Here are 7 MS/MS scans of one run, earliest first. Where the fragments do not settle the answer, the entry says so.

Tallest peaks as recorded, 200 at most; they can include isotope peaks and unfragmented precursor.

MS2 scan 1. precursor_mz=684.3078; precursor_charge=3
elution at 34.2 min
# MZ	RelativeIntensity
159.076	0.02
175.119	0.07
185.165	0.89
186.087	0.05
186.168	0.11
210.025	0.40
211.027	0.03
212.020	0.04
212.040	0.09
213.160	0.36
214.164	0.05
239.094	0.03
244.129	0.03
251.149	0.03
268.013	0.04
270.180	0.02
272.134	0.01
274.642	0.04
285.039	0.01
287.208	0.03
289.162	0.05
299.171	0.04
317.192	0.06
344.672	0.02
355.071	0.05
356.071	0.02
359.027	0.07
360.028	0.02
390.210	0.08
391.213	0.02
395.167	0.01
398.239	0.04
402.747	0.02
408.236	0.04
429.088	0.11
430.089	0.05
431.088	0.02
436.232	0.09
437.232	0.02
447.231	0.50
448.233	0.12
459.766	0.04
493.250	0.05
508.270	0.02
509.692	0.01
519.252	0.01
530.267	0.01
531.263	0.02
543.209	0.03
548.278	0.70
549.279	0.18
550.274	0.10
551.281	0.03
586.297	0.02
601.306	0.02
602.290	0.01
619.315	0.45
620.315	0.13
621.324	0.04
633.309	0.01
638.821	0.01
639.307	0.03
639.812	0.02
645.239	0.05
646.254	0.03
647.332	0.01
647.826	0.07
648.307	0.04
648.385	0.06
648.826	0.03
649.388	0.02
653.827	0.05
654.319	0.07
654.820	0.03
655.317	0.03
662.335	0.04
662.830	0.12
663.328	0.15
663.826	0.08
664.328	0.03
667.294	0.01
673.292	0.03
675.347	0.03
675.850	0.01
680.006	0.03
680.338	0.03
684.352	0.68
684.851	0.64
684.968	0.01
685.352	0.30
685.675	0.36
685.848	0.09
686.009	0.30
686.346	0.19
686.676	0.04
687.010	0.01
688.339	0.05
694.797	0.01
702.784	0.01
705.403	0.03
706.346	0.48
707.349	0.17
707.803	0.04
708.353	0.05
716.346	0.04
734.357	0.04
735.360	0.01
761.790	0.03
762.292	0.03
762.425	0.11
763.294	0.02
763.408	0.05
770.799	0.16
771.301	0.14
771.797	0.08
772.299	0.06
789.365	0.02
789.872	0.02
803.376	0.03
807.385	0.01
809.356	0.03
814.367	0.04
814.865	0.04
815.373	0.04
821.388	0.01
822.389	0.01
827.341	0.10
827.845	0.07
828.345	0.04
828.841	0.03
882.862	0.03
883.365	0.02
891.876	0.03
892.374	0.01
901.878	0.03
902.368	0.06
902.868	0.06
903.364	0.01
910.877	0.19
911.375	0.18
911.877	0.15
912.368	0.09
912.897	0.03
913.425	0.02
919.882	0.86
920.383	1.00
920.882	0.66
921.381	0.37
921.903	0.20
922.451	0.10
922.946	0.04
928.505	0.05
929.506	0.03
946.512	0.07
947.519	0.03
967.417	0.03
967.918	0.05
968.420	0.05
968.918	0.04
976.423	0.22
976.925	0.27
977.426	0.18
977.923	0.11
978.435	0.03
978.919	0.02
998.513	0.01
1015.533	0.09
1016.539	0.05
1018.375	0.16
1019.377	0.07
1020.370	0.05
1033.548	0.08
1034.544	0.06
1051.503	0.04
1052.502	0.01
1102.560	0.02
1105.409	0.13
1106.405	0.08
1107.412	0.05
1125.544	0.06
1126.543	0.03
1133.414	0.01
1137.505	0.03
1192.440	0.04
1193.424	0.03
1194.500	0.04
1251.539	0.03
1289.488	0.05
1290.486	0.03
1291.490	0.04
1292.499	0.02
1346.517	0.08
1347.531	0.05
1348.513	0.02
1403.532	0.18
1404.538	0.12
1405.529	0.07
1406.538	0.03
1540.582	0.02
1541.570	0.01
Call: no peptide assigned

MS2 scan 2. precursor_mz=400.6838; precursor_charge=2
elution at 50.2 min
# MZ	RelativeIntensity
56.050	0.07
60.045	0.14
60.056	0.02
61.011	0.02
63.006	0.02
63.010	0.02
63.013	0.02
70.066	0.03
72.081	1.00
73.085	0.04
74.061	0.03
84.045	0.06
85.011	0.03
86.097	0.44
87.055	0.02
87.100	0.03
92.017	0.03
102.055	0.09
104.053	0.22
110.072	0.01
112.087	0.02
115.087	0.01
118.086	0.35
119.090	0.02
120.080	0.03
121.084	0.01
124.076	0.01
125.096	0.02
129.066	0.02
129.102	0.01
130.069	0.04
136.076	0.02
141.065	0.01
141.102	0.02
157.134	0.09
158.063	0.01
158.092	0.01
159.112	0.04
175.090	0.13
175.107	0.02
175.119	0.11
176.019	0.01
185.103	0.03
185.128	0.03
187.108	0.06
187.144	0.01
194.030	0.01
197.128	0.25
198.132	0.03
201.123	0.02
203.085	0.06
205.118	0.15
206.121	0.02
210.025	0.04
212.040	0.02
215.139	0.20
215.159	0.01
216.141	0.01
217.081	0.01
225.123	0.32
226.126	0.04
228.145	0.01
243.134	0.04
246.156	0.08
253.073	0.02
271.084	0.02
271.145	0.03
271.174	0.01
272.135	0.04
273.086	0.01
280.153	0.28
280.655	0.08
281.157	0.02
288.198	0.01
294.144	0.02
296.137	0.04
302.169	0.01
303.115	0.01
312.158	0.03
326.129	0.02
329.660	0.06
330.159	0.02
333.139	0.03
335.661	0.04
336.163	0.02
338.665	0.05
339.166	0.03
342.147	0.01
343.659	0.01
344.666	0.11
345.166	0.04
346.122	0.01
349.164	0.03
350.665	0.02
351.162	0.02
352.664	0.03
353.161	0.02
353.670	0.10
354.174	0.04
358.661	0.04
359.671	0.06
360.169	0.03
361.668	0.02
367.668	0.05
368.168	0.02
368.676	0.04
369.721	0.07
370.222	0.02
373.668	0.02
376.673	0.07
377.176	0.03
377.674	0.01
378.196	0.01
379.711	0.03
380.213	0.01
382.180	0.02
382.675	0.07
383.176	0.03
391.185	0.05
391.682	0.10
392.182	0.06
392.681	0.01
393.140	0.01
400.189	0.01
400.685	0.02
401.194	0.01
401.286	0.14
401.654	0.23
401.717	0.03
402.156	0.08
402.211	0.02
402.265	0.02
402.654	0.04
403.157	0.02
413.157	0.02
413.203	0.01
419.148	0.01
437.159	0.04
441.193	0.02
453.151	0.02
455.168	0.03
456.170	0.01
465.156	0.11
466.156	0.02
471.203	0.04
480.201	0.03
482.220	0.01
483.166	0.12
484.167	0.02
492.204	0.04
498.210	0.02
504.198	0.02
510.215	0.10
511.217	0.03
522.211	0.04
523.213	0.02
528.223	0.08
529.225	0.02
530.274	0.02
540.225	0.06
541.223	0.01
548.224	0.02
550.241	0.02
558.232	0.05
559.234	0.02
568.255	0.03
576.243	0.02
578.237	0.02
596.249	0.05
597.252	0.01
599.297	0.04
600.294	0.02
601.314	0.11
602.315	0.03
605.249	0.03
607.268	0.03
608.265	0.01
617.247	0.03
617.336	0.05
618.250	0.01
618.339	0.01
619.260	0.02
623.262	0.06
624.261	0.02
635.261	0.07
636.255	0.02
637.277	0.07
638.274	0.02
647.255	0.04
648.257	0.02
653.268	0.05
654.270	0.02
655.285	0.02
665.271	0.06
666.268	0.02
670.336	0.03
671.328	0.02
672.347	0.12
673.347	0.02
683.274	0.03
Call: none found

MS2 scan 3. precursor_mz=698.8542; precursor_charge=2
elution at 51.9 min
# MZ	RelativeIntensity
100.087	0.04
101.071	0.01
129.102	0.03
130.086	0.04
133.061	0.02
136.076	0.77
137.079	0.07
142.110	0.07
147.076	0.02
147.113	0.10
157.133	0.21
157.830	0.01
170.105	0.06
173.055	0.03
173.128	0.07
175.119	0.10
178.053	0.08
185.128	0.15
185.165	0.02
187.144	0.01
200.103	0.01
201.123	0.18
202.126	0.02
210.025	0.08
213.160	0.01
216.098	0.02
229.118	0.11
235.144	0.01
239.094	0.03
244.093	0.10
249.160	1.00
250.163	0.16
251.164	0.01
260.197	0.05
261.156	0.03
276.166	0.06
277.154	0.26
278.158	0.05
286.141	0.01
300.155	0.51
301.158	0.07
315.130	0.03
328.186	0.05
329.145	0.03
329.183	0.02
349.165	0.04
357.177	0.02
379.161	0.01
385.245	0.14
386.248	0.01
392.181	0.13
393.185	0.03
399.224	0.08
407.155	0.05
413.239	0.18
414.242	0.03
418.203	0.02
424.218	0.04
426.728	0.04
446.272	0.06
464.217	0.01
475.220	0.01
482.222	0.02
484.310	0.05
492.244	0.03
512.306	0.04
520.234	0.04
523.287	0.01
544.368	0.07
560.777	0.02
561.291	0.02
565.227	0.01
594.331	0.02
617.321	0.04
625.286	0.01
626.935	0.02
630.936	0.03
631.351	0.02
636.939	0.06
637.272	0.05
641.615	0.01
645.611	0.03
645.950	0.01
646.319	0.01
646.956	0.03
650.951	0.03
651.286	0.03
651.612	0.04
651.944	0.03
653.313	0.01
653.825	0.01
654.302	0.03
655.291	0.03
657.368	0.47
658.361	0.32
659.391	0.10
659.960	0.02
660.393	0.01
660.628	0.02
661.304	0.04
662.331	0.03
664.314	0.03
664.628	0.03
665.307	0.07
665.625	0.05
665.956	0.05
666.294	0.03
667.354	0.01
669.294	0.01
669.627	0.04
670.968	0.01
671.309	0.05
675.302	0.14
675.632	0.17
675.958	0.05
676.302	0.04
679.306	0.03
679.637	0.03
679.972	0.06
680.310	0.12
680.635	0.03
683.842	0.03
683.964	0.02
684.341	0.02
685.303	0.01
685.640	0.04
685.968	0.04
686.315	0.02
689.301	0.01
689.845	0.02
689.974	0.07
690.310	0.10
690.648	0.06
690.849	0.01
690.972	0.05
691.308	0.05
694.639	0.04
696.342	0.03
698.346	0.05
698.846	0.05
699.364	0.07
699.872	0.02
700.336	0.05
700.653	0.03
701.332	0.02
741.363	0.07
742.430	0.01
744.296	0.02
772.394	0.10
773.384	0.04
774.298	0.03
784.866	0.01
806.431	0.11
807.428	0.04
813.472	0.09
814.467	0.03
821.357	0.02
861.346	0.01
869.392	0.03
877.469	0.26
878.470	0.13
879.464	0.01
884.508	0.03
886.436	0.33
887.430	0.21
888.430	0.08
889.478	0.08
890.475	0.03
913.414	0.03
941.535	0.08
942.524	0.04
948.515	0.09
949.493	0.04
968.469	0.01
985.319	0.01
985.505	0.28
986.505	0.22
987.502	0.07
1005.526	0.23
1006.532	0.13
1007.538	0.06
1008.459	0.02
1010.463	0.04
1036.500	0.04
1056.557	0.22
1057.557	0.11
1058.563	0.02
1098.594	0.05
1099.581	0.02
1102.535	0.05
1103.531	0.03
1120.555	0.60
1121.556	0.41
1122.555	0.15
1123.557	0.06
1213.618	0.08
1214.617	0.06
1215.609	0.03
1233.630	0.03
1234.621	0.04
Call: no confident match

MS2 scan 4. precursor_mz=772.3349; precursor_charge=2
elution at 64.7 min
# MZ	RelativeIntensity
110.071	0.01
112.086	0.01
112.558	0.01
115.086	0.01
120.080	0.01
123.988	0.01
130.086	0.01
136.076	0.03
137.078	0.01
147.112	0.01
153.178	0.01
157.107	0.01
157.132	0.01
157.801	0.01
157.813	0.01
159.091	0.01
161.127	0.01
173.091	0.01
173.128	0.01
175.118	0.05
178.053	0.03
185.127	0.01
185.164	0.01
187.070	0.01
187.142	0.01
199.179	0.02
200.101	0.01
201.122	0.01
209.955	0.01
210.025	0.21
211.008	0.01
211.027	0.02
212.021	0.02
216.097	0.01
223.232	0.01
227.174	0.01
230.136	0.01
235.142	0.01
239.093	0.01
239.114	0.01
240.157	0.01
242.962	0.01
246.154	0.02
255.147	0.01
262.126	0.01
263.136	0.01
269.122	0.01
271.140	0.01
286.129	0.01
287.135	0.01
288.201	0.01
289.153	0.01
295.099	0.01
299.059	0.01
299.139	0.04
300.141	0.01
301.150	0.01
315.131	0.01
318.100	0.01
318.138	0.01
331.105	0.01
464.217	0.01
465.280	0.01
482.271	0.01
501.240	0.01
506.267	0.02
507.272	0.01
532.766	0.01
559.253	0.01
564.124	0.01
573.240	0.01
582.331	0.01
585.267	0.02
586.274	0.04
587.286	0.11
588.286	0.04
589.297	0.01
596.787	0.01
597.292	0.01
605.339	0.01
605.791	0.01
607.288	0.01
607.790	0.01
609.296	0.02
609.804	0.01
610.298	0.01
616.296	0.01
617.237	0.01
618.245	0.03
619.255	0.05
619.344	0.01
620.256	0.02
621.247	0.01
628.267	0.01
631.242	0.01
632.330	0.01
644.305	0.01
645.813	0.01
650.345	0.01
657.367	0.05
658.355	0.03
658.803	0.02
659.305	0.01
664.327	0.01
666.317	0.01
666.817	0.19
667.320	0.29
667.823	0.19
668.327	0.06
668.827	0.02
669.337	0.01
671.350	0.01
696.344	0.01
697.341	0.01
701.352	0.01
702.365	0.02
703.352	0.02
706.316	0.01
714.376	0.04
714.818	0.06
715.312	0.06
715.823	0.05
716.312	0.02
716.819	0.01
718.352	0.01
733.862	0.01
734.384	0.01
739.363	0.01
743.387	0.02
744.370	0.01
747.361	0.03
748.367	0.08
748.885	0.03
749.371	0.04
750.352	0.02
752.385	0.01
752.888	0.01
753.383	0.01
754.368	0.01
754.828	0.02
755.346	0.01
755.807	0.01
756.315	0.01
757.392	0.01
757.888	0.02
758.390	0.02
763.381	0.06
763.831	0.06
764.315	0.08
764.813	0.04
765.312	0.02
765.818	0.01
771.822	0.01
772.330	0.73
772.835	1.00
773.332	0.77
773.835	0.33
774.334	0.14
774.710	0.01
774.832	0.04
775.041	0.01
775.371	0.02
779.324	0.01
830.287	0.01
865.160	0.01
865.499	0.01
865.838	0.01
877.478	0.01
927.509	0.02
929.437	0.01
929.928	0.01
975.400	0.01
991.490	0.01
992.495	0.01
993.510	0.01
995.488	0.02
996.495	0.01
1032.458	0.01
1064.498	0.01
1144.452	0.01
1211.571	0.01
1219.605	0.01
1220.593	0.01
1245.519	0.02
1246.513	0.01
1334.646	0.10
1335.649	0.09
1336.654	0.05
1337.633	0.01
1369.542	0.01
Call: unknown

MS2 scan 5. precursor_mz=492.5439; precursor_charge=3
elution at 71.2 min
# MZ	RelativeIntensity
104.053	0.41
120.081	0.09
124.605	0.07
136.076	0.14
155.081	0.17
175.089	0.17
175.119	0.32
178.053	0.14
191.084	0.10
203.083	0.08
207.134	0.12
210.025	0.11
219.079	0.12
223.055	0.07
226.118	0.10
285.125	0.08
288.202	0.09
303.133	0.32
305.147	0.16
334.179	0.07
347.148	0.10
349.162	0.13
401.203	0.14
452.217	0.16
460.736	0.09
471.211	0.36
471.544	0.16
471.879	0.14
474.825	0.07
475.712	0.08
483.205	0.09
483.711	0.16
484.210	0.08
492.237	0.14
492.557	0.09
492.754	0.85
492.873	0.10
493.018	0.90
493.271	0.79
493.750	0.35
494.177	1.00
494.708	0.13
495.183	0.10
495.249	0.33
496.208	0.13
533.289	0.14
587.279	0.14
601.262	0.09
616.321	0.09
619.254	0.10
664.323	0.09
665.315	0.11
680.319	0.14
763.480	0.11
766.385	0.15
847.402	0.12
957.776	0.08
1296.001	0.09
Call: none found

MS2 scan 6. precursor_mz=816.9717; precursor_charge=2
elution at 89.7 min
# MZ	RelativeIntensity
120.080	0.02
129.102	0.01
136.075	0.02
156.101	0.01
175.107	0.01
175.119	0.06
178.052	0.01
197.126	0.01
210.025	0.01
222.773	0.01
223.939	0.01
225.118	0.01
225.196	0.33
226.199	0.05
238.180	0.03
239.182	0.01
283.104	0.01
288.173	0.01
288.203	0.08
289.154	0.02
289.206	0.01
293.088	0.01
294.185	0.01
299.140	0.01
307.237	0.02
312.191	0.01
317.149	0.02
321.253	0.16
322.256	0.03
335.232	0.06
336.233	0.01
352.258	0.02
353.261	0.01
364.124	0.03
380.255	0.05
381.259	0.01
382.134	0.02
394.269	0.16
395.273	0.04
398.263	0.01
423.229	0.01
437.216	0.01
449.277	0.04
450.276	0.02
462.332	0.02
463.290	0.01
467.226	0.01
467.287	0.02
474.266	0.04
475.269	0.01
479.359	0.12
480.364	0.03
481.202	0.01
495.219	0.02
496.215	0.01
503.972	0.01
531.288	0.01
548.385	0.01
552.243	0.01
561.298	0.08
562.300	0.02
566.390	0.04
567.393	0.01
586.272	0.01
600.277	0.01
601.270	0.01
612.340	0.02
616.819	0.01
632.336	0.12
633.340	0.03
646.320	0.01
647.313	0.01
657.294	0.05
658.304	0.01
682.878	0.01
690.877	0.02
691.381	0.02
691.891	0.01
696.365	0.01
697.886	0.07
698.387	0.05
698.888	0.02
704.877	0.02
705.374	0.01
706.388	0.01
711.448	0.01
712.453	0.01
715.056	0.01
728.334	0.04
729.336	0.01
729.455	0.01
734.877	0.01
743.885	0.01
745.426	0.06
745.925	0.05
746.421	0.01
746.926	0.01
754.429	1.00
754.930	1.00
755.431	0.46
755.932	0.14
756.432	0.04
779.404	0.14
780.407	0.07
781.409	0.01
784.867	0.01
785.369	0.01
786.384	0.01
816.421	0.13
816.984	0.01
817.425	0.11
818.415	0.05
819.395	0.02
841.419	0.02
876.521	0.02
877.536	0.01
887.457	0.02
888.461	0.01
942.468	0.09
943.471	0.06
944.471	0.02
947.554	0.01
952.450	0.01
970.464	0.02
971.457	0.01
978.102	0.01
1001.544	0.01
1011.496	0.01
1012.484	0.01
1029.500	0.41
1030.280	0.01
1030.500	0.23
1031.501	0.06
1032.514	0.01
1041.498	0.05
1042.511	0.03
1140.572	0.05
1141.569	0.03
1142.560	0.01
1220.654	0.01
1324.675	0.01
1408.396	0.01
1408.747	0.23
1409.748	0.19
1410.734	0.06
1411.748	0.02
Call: not identified

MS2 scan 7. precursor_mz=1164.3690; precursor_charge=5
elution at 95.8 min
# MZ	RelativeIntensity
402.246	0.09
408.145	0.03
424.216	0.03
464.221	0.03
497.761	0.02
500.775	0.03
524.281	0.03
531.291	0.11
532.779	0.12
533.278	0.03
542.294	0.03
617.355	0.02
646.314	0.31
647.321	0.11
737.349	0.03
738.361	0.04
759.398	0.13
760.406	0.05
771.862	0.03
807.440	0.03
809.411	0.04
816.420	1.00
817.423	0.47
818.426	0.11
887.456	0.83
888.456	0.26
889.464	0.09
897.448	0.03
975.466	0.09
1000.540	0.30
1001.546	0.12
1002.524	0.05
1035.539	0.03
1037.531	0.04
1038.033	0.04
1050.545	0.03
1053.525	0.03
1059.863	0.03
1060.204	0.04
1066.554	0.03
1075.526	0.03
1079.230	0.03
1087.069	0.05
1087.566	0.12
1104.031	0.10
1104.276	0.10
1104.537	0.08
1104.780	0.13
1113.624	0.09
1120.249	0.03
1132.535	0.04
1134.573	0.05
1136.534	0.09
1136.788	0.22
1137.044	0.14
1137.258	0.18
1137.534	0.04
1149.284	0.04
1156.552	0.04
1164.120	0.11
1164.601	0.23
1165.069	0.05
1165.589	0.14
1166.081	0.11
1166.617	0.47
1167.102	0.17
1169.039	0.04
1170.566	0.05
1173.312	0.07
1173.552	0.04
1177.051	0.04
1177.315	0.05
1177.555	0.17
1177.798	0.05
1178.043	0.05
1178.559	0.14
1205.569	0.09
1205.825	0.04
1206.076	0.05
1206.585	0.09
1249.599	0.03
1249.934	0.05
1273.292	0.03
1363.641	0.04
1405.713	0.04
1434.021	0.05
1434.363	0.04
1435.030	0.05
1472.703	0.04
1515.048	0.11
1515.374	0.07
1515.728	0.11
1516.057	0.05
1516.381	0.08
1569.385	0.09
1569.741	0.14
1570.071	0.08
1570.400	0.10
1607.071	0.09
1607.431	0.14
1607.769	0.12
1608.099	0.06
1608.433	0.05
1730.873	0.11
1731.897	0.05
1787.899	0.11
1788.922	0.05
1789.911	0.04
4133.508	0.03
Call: unknown

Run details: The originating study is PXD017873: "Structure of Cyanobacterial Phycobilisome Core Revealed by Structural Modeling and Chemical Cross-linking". The biological material was derived from Synechocystis sp. PCC 6803 substr. GT-S. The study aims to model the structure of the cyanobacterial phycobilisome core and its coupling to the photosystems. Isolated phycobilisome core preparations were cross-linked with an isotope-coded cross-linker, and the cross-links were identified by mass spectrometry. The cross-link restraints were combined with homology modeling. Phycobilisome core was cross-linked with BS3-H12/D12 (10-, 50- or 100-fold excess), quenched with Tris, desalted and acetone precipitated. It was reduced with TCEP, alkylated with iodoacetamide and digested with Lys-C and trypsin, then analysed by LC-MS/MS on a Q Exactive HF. The sample: treatment: BS3 chemical cross-linking. Digestion: trypsin. The experiment used Q Exactive HF as its mass spectrometer.